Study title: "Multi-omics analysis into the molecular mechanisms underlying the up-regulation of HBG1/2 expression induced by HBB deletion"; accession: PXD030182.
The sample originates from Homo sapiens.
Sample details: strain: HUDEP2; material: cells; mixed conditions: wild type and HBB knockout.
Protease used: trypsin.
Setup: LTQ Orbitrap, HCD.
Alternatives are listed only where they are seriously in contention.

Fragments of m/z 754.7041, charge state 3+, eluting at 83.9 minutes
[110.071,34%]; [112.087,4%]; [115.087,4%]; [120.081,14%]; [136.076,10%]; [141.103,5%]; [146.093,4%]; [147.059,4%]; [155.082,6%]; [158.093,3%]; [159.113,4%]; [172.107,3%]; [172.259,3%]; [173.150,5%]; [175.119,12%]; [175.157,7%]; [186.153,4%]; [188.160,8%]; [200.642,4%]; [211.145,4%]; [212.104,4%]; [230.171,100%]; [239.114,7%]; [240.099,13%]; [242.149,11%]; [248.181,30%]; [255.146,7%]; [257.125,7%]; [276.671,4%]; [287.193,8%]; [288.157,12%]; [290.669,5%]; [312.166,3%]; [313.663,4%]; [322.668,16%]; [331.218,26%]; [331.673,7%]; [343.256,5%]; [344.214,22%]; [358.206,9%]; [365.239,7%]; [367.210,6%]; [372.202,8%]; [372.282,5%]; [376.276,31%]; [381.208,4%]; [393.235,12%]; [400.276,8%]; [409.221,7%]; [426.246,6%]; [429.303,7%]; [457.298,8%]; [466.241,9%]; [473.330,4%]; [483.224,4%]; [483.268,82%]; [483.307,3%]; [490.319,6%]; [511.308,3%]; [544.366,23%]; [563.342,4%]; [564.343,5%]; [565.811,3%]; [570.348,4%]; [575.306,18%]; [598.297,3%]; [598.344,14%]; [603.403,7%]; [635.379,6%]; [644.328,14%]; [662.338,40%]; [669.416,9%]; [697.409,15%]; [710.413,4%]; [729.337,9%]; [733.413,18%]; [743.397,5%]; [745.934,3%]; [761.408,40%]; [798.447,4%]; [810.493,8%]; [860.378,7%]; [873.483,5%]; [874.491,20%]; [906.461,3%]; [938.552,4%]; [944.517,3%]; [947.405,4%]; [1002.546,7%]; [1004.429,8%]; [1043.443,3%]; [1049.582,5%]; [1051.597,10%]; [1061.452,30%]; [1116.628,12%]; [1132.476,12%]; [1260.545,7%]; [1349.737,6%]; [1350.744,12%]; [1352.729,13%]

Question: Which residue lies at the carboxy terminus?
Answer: Arginine (R).

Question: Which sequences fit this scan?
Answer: [TMT6plex]-TPM[Oxidation]SVLQQAGGSMMDGPGPR
Confidence: very high, 99%

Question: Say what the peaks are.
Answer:
- y(1), 175.119
- y(4), 426.246
- y(5), 483.268
- y(6), 598.297
- y(7), 729.337
- y(8), 860.378
- y(9), 947.405
- y(10), 1004.429
- y(11), 1061.452
- y(13), 1260.545
- b(1), 331.218
- b(3), 575.306
- b(4), 662.338
- b(5), 761.408
- b(6), 874.491
- b(7), 1002.546
- y(1)-NH3, 158.093
- y(2)-NH3, 255.146
- y(3)-NH3, 312.166
- y(4)-NH3, 409.221
- y(5)-NH3, 466.241
- y(11)-H2O, 1043.443
- b(3)-CH4SO, 511.308
- b(4)-CH4SO, 598.344
- b(4)-H2O, 644.328
- b(5)-CH4SO, 697.409
- b(5)-H2O, 743.397
- b(6)-CH4SO, 810.493
- b(7)-CH4SO, 938.552
- a(2), 400.276
- a(5), 733.413
- int GPG, 212.104
- int QAG, 257.125
- imm R-NH3, 112.087
- intact tag, 230.171